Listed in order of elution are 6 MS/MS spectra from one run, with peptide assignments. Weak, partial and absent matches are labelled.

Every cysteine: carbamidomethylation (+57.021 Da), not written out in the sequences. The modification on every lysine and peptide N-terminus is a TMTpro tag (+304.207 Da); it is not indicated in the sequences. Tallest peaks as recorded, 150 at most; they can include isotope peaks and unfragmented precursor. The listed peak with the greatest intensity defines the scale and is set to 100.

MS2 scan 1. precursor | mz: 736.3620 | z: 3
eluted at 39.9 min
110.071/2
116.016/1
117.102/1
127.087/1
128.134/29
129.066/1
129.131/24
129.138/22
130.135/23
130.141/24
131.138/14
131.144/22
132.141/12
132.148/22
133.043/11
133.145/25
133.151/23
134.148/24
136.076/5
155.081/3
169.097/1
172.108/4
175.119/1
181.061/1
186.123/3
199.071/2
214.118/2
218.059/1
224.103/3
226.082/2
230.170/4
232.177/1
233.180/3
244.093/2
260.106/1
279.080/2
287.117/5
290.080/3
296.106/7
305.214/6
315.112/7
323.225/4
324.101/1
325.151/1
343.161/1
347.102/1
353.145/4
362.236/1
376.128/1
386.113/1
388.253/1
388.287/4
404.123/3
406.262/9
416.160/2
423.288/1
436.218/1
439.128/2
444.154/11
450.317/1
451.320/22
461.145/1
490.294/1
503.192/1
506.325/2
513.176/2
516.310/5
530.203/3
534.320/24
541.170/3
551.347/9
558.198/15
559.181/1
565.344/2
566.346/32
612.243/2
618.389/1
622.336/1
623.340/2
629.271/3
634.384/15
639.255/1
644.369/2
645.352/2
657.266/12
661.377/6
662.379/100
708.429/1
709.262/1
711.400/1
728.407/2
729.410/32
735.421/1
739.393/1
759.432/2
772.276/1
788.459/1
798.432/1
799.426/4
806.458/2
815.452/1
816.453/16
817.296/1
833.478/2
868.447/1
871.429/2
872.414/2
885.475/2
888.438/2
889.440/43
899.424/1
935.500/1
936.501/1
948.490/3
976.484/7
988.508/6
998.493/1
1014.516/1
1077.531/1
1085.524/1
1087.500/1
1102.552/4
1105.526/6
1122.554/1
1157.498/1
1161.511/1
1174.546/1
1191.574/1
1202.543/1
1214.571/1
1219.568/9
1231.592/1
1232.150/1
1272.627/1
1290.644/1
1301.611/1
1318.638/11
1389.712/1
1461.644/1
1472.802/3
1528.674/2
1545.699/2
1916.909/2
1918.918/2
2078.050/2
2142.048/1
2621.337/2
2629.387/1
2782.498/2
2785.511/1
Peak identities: 451.32 (y1 +K); 566.35 (y2 +D); 729.41 (y3 +Y); 889.44 (y4 +C); 988.51 (y5 +V); 1102.55 (y6 +N); 1231.59 (y7 +E); 1545.70 (y10 +PGC); 406.26 (b1 +T); 534.32 (b2 +Q); 662.38 (b3 +Q); 759.43 (b4 +P); 816.45 (b5 +G); 976.48 (b6 +C); 1105.53 (b7 +E); 1219.57 (b8 +N); 1318.64 (b9 +V); 711.40 (y3-H2O); 871.43 (y4-H2O); 872.41 (y4-NH3); 436.22 (y4-H2O++); 1085.52 (y6-NH3); 1214.57 (y7-NH3); 1528.67 (y10-NH3); 516.31 (b2-H2O); 644.37 (b3-H2O); 645.35 (b3-NH3); 799.43 (b5-NH3); 1202.54 (b8-NH3); 1301.61 (b9-NH3); 1461.64 (b10-NH3); 506.33 (a2); 634.38 (a3); 788.46 (a5); 948.49 (a6); 1077.53 (a7); 1191.57 (a8); 1290.64 (a9); 127.09 (internal PG-CO); 155.08 (internal PG); 186.12 (internal NV-CO); 214.12 (internal NV); 218.06 (internal GC); 226.08 (internal EN-H2O); 244.09 (internal EN); 260.11 (internal VC); 290.08 (internal CE); 296.11 (internal CY-CO); 315.11 (internal PGC); 324.10 (internal CY); 325.15 (internal ENV-H2O); 343.16 (internal ENV); 347.10 (internal GCE); 386.11 (internal CEN-H2O); 404.12 (internal CEN); 439.13 (internal CYD); 444.15 (internal PGCE); 461.15 (internal GCEN); 503.19 (internal CENV); 558.20 (internal PGCEN); 657.27 (internal PGCENV); 133.04 (immonium C(cam)); 136.08 (immonium Y); 305.21 (tag ion); 128.13 (reporter ion); 129.13 (reporter ion); 129.14 (reporter ion); 130.14 (reporter ion); 130.14 (reporter ion); 131.14 (reporter ion); 131.14 (reporter ion); 132.14 (reporter ion); 132.15 (reporter ion); 133.15 (reporter ion); 133.15 (reporter ion); 134.15 (reporter ion)
ID: TQQPGCENVCYDK
Certainty: 0.99
Error: -0.1 ppm
Cleavages seen: 12 of 12
Peptide ends: one end was not made by the enzyme

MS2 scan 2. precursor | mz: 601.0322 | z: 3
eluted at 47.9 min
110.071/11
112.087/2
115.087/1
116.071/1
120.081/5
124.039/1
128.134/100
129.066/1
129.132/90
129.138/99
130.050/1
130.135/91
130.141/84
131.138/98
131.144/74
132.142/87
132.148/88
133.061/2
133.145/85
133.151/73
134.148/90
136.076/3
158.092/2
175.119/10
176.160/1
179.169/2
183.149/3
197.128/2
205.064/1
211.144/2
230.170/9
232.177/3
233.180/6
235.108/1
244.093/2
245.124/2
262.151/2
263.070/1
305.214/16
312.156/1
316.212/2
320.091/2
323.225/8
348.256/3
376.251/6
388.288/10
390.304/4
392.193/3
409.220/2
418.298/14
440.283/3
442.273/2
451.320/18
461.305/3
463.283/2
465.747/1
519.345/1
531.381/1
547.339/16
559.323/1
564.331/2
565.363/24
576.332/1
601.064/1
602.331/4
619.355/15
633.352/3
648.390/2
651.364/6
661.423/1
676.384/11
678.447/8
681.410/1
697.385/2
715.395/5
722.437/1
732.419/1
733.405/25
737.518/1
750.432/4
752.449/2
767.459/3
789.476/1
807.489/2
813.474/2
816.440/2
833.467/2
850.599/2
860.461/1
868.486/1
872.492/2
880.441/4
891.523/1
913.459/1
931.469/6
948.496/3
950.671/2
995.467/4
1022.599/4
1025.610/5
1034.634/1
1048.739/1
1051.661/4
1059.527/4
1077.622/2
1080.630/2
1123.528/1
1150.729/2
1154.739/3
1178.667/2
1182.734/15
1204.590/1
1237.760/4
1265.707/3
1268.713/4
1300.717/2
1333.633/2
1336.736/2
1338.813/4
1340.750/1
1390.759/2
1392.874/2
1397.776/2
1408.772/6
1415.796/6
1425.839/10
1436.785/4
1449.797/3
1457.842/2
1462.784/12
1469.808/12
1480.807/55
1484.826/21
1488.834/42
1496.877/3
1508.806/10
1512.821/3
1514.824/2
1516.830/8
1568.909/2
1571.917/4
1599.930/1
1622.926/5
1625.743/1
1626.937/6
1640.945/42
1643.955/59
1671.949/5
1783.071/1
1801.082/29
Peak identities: 175.12 (y1 +R); 262.15 (y2 +S); 409.22 (y3 +F); 619.36 (y5 +PI); 1051.66 (y6 +K); 1150.73 (y7 +V); 1237.76 (y8 +S); 1338.81 (y9 +T); 1425.84 (y10 +S); 376.25 (b1 +A); 463.28 (b2 +S); 564.33 (b3 +T); 651.36 (b4 +S); 750.43 (b5 +V); 1182.73 (b6 +K); 1392.87 (b8 +PI); 158.09 (y1-NH3); 245.12 (y2-NH3); 392.19 (y3-NH3); 1034.63 (y6-NH3); 633.35 (b4-H2O); 732.42 (b5-H2O); 348.26 (a1); 722.44 (a5); 1154.74 (a6); 1801.08 (parent); 112.09 (immonium R-NH3); 120.08 (immonium F); 305.21 (tag ion); 128.13 (reporter ion); 129.13 (reporter ion); 129.14 (reporter ion); 130.14 (reporter ion); 130.14 (reporter ion); 131.14 (reporter ion); 131.14 (reporter ion); 132.14 (reporter ion); 132.15 (reporter ion); 133.15 (reporter ion); 133.15 (reporter ion); 134.15 (reporter ion)
ID: ASTSVKPIFSR
Certainty: 0.90
Error: -0.4 ppm
Cleavages seen: 9 of 10
Peptide ends: one end was not made by the enzyme

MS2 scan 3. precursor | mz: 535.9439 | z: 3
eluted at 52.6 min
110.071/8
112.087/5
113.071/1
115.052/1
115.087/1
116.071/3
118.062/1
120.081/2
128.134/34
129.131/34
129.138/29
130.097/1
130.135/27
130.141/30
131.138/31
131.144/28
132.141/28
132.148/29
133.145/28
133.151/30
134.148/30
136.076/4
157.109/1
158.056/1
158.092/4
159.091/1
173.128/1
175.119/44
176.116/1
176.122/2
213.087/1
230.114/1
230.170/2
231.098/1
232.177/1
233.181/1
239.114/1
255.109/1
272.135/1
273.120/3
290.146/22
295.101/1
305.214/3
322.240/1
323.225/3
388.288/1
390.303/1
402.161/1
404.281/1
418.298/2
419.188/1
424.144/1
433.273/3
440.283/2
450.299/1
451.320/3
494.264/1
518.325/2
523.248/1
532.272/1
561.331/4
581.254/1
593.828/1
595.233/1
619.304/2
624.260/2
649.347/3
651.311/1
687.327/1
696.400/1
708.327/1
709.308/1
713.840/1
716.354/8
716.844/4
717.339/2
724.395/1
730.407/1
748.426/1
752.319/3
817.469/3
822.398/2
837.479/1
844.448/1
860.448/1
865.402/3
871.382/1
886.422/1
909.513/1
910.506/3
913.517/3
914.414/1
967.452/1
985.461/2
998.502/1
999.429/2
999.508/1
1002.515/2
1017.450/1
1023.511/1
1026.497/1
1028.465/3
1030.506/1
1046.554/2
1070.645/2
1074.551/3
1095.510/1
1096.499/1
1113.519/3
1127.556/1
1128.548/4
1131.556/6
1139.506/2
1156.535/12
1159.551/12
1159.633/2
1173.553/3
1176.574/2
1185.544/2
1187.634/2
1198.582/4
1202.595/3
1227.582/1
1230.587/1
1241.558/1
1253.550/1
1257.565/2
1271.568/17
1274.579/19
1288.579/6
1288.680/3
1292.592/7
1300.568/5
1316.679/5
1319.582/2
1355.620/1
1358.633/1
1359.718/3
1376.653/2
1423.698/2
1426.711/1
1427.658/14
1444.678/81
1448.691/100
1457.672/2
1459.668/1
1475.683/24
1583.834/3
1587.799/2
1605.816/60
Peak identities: no ion series assigned
ID: unassigned

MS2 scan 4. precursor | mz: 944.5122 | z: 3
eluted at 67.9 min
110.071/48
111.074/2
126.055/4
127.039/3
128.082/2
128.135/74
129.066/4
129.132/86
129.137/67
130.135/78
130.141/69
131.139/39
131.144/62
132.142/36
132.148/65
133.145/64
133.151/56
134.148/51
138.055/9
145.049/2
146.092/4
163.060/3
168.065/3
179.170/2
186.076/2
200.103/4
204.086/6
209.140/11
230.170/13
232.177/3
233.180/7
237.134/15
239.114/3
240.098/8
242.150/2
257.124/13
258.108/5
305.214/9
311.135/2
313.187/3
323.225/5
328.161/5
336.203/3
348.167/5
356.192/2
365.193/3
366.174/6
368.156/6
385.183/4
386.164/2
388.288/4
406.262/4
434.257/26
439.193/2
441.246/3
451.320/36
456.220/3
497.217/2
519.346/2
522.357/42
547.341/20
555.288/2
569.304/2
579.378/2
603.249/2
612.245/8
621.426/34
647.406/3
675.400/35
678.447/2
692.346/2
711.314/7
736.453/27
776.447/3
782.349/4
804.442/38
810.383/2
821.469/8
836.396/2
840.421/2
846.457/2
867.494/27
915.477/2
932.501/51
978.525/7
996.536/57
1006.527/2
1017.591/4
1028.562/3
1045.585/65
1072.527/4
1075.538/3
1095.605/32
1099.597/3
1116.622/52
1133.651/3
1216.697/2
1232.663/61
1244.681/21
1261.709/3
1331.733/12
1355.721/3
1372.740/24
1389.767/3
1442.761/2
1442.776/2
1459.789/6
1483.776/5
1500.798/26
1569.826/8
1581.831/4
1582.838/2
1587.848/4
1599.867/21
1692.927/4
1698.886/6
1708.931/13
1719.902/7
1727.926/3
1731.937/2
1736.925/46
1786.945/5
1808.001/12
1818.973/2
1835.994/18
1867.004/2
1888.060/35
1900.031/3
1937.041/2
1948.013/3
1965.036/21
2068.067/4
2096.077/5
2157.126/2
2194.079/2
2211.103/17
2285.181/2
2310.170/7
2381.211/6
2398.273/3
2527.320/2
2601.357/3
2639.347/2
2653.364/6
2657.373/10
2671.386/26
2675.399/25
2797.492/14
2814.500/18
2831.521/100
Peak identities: 451.32 (y1 +K); 522.36 (y2 +A); 621.43 (y3 +V); 736.45 (y4 +D); 867.49 (y5 +M); 996.54 (y6 +E); 1095.61 (y7 +V); 1232.66 (y8 +H); 1331.73 (y9 +V); 1459.79 (y10 +Q); 1587.85 (y11 +Q); 1786.95 (y13 +AQ); 1900.03 (y14 +L); 2157.13 (y16 +EQ); 2285.18 (y17 +Q); 2398.27 (y18 +L); 434.26 (b1 +E); 547.34 (b2 +L); 675.40 (b3 +Q); 804.44 (b4 +E); 932.50 (b5 +Q); 1045.59 (b6 +L); 1116.62 (b7 +A); 1244.68 (b8 +Q); 1372.74 (b9 +Q); 1500.80 (b10 +Q); 1599.87 (b11 +V); 1736.93 (b12 +H); 1835.99 (b13 +V); 1965.04 (b14 +E); 2096.08 (b15 +M); 2211.10 (b16 +D); 2310.17 (b17 +V); 2381.21 (b18 +A); 978.53 (y6-H2O); 1442.76 (y10-NH3); 1569.83 (y11-H2O); 1698.89 (y12-NH3); 915.48 (b5-NH3); 1028.56 (b6-NH3); 1099.60 (b7-NH3); 1355.72 (b9-NH3); 1483.78 (b10-NH3); 1719.90 (b12-NH3); 1818.97 (b13-NH3); 1948.01 (b14-NH3); 2194.08 (b16-NH3); 406.26 (a1); 519.35 (a2); 647.41 (a3); 776.45 (a4); 1017.59 (a6); 1708.93 (a12); 1808.00 (a13); 1937.04 (a14); 2831.52 (parent); 200.10 (internal AQ); 209.14 (internal VH-CO); 237.13 (internal VH); 240.10 (internal QE-H2O); 242.15 (internal LQ); 257.12 (internal QQ); 258.11 (internal QE); 313.19 (internal QLA); 328.16 (internal AQQ); 336.20 (internal VHV); 356.19 (internal QQV); 365.19 (internal QVH); 368.16 (internal QEQ-H2O); 385.18 (internal QQQ); 386.16 (internal QEQ); 441.25 (internal QLAQ); 456.22 (internal AQQQ); 497.22 (internal HVEM); 110.07 (immonium H); 305.21 (tag ion); 128.14 (reporter ion); 129.13 (reporter ion); 129.14 (reporter ion); 130.14 (reporter ion); 130.14 (reporter ion); 131.14 (reporter ion); 131.14 (reporter ion); 132.14 (reporter ion); 132.15 (reporter ion); 133.15 (reporter ion); 133.15 (reporter ion); 134.15 (reporter ion); 111.07 (immonium H iso1)
ID: ELQEQLAQQQVHVEMDVAK
Certainty: 0.99
Error: +0.1 ppm
Cleavages seen: 18 of 18

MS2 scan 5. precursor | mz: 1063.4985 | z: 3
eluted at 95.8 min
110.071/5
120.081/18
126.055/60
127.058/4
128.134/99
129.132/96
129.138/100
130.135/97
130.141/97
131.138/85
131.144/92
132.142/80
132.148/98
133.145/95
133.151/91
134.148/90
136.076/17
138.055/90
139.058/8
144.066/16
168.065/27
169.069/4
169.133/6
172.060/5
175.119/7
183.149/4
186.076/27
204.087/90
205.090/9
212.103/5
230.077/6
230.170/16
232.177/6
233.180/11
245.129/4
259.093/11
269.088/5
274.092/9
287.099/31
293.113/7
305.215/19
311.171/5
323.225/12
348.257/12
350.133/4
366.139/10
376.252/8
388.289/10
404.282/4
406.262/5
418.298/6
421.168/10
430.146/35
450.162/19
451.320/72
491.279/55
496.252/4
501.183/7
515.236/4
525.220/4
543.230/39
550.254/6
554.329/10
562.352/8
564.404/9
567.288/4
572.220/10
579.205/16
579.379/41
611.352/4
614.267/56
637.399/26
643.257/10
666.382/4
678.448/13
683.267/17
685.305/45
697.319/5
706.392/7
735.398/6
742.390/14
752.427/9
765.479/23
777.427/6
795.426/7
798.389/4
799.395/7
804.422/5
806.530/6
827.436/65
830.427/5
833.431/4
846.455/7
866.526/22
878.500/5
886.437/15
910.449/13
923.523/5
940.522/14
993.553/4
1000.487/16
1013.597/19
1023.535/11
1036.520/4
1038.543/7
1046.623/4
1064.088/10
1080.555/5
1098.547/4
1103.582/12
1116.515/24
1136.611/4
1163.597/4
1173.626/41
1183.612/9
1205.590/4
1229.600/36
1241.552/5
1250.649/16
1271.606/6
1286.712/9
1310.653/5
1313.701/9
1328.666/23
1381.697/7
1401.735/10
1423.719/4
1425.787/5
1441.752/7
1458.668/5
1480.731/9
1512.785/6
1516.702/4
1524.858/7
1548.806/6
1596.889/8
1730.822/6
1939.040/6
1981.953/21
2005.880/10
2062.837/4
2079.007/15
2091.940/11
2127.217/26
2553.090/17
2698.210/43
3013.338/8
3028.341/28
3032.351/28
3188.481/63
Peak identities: 451.32 (y1 +K); 637.40 (y2 +W); 752.43 (y3 +D); 1183.61 (y7); 1458.67 (y9 +CD); 2698.21 (y20); 376.25 (b1 +A); 491.28 (b2 +D); 735.40 (b4 +PF); 1098.55 (b7 +SFE); 1730.82 (b13); 2005.88 (b15 +CD); 804.42 (b5-H2O); 348.26 (a1); 3188.48 (parent); 120.08 (immonium F); 305.22 (tag ion); 128.13 (reporter ion); 129.13 (reporter ion); 129.14 (reporter ion); 130.14 (reporter ion); 130.14 (reporter ion); 131.14 (reporter ion); 131.14 (reporter ion); 132.14 (reporter ion); 132.15 (reporter ion); 133.15 (reporter ion); 133.15 (reporter ion); 134.15 (reporter ion)
ID: ADPFSFEGPEIVDCDGCTIDWK and a sodium ion in place of a proton (+21.982 Da), position not fixed by the fragments
Certainty: 0.40

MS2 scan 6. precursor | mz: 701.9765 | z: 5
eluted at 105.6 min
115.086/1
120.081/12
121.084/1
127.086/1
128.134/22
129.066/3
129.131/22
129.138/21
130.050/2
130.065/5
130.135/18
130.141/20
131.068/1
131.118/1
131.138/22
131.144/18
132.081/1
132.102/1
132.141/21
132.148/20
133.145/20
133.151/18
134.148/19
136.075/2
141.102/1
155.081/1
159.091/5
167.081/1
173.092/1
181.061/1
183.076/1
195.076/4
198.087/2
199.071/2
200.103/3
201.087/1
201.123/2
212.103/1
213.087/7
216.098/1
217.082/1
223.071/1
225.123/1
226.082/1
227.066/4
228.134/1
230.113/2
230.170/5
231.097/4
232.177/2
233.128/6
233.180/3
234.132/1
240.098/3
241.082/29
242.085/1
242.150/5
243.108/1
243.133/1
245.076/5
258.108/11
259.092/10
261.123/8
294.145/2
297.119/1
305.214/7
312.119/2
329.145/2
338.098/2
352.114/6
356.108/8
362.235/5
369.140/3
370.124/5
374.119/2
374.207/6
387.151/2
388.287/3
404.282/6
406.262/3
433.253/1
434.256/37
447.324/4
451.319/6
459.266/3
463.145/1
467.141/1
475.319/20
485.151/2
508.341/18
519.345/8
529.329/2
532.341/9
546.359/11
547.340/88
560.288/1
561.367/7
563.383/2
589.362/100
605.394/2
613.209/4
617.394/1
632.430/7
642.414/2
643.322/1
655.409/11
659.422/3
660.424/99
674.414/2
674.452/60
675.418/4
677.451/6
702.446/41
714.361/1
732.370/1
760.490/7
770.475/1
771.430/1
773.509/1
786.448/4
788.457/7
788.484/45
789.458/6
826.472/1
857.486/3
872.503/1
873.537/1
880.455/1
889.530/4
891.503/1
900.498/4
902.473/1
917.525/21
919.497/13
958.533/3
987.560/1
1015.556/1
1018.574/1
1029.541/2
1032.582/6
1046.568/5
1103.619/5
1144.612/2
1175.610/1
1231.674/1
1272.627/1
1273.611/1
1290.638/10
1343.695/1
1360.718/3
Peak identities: 451.32 (y1 +K); 508.34 (y2 +G); 655.41 (y3 +F); 786.45 (y4 +M); 857.49 (y5 +A); 958.53 (y6 +T); 1144.61 (y7 +W); 404.28 (b1 +V); 475.32 (b2 +A); 546.36 (b3 +A); 674.41 (b4 +Q); 788.46 (b5 +N); 919.50 (b6 +M); 1032.58 (b7 +L); 1103.62 (b8 +A); 1231.67 (b9 +Q); 1360.72 (b10 +E); 771.43 (b5-NH3); 902.47 (b6-NH3); 1015.56 (b7-NH3); 1343.70 (b10-NH3); 447.32 (a2); 891.50 (a6); 120.08 (immonium F); 136.08 (immonium Y); 159.09 (immonium W); 305.21 (tag ion); 128.13 (reporter ion); 129.13 (reporter ion); 129.14 (reporter ion); 130.14 (reporter ion); 130.14 (reporter ion); 131.14 (reporter ion); 131.14 (reporter ion); 132.14 (reporter ion); 132.15 (reporter ion); 133.15 (reporter ion); 133.15 (reporter ion); 134.15 (reporter ion); 121.08 (immonium F iso1); 675.42 (b4 iso1); 789.46 (b5 iso1)
ID: VAAQNMLAQEAEINTVPYLWTAMFGK picked at isotope +1
Certainty: 0.98
Cleavages seen: 17 of 25

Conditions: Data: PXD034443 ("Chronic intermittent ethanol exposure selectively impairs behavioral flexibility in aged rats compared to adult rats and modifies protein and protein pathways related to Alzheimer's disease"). Sampled organism(s): Rattus norvegicus. Conditions of this sample: material: hippocampus; time: aged (70 weeks old at start); tmt mix: ethanol gavage and water gavage rats; fraction: 18. Digestion enzyme: trypsin. Data were collected on Q Exactive HF.